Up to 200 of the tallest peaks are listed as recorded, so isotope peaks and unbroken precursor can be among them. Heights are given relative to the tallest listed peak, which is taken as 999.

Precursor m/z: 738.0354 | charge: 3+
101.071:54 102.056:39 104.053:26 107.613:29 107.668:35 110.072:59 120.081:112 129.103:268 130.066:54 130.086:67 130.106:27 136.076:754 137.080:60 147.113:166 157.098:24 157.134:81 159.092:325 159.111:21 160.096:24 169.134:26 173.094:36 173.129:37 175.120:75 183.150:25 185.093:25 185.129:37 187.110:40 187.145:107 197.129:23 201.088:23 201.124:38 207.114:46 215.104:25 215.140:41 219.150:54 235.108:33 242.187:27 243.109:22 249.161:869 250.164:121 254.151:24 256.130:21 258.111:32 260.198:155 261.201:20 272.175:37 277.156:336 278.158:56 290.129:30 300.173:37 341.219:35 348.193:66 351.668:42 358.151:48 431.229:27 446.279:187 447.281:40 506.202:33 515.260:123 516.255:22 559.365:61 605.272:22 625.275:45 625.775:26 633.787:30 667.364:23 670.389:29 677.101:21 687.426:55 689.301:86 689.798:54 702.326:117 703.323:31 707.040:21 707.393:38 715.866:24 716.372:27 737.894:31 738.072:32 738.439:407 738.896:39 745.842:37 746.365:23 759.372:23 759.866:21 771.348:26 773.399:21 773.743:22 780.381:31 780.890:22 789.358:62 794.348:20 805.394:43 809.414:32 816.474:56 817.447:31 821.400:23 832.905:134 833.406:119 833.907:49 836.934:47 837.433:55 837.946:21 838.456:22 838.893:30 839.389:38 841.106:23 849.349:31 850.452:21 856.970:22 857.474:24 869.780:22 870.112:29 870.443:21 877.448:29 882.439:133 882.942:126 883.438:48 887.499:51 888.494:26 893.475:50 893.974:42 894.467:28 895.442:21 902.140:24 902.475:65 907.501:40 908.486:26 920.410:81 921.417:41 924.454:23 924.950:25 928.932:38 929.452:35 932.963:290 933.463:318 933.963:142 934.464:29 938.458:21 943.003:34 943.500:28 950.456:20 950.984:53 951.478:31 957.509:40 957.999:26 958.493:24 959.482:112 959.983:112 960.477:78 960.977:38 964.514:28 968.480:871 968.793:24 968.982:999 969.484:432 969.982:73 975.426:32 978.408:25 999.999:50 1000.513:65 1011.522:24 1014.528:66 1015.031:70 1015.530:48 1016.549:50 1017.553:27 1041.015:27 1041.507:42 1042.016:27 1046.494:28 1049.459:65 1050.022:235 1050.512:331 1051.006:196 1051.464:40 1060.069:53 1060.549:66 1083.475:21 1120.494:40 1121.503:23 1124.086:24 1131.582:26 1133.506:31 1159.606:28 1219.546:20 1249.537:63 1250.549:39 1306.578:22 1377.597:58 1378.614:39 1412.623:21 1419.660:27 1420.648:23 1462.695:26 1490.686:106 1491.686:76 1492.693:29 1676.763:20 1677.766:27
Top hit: LYATVFRDDDEAEQLWLK
Estimated confidence: 90%
Modifications: none | Molecular formula: C101H150N24O32 | Error: -0.2 ppm | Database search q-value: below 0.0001 | Source protein: Alanine--tRNA ligase (alaS, P61700) | Measured neutral mass: 2211.084 Da | Order not fixed by the main ion series: R7-D9
Ions assigned: imm. Q at 101.07 | imm. E at 102.06 | imm. F at 120.08 | y1-H2O+ at 129.10 | y1-NH3+ at 130.09 | y1-H2O+ M+1 at 130.11 | imm. Y at 136.08 | imm. Y M+1 at 137.08 | y1+ at 147.11 | imm. W at 159.09 | imm. W M+1 at 160.10 | internal-AT at 173.09 | internal-TV-CO at 173.13 | internal-EA at 201.09 | internal-TV at 201.12 | internal-YA-CO at 207.11 | internal-YA at 235.11 | y2-H2O+ at 242.19 | a2+ at 249.16 | a2+ M+1 at 250.16 | internal-EQ at 258.11 | y2+ at 260.20 | y2+ M+1 at 261.20 | internal-LW-CO at 272.18 | b2+ at 277.16 | b2+ M+1 at 278.16 | internal-LW at 300.17 | b3+ at 348.19 | b4-H2O+ at 431.23 | y3+ at 446.28 | y3+ M+1 at 447.28 | y4+ at 559.37 | y5-NH3+ at 670.39 | y5+ at 687.43 | y12++ at 759.37 | y6+ at 816.47 | y13++ at 832.91 | y13++ M+1 at 833.41 | y13++ M+2 at 833.91 | y14++ at 882.44 | y14++ M+1 at 882.94 | y14++ M+2 at 883.44 | y7+ at 887.50 | y15-NH3++ at 924.45 | y15-NH3++ M+1 at 924.95 | y15++ at 932.96 | y15++ M+1 at 933.46 | y15++ M+2 at 933.96 | y15++ M+3 at 934.46 | y16-H2O++ at 959.48 | y16-H2O++ M+1 at 959.98 | y16-H2O++ M+2 at 960.48 | y16-H2O++ M+3 at 960.98 | y16++ at 968.48 | y16++ M+1 at 968.98 | y16++ M+2 at 969.48 | y16++ M+3 at 969.98 | y8+ at 1016.55 | y8+ M+1 at 1017.55 | y17-H2O++ at 1041.02 | y17-NH3++ at 1041.51 | y17-NH3++ M+1 at 1042.02 | y17++ at 1050.02 | y9+ at 1131.58

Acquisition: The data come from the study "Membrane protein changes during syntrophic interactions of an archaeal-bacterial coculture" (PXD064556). The study's record names Nitratidesulfovibrio vulgaris str. Hildenborough and Methanococcus maripaludis S2. Sample details: material: whole cells; medium: CCMA medium, anaerobic, 37 °C; time: stationary phase. The peptides come from proteins digested with trypsin. Tandem mass spectra were obtained on Orbitrap Exploris 480 by means of HCD fragmentation.